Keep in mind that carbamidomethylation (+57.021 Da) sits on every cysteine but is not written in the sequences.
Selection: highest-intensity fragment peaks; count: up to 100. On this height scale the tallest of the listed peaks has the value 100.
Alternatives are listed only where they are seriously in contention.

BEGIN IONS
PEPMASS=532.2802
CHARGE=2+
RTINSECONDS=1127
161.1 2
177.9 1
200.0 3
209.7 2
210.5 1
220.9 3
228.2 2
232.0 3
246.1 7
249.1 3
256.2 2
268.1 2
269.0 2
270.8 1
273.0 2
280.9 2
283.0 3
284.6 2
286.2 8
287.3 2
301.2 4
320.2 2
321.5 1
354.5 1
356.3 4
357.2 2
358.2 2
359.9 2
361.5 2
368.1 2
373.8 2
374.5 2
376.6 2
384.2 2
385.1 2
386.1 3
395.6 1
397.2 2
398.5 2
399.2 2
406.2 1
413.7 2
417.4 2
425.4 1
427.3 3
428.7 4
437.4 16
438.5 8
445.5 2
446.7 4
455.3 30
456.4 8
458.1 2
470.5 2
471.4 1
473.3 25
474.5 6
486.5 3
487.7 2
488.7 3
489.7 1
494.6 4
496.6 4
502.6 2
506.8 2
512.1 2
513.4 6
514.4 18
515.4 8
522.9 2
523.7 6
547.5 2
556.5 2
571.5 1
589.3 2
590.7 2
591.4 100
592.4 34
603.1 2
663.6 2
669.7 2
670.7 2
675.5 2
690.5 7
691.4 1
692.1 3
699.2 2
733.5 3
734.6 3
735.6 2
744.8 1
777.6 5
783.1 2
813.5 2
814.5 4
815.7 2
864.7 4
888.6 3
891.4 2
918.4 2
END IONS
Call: AGASSVPVYGR
Certainty: firm
Mods: none; Monoisotopic mass: 1062.5458 Da; Mass error: +0.0 ppm; Intensity explained: 47%; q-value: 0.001; Protein: N-acetylmuramoyl-L-alanine amidase (SLIV_27125, A0ABM5R7J6); Protein positions: 584-594; Protein's organism: Streptomyces lividans; Residues the ladder does not order: A1-A3, P7-R11
Assignments:
mz,ion
200.0,b3
356.3,b5-H2O
455.3,b6-H2O
456.4,b6-H2O 13C
473.3,b6
591.4,y5
592.4,y5 13C
690.5,y6
691.4,y6 13C
777.6,y7
814.5,b9-H2O
815.7,b9-H2O 13C

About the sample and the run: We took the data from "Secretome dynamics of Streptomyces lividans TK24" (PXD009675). The sample was prepared from Streptomyces lividans TK24. Culture supernatant filtered, proteins precipitated with TCA/acetone; in-solution digestion (MM, MMCAS) or in-gel digestion (NB, Ph); peptides analysed on Orbitrap Q Exactive / LTQ Orbitrap Velos. The sample: strain: TK24; material: culture supernatant (secretome); medium: minimal medium; time: late-log exponential phase; method: in-solution digestion. Digestion protease: trypsin. Tandem mass spectra were obtained by CID. Fragment masses are of low resolution, good to about 0.5 m/z.